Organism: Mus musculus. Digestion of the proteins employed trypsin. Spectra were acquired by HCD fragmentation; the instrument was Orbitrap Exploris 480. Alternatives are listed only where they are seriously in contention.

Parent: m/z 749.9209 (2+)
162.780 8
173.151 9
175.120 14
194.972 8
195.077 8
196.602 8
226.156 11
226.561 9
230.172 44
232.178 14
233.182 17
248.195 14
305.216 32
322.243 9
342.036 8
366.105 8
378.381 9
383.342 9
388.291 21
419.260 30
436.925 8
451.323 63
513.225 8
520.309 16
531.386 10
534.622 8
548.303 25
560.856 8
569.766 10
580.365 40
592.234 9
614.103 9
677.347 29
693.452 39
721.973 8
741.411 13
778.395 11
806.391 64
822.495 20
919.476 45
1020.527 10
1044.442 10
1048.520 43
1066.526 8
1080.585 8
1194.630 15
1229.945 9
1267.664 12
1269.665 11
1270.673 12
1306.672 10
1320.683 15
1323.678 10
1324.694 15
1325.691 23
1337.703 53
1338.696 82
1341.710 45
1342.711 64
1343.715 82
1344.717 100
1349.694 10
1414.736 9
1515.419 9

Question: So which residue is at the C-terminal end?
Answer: Lysine (K).

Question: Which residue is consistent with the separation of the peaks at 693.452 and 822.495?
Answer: Peak-to-peak difference 129.043; matches glutamate (E), residue mass 129.043.

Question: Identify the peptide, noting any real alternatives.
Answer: (+304.21)-NEEELEK(+304.21)
Confidence: confident, 99%

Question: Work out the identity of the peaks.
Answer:
intact tag 305.22
b_1 419.26
y_1 451.32
a_2 520.31
b_2 548.30
y_2 580.37
b_3 677.35
y_3 693.45
p-NH3++ 741.41
a_4 778.40
b_4 806.39
y_4 822.50
b_5 919.48
a_6 1020.53
b_6 1048.52
y_6 1080.59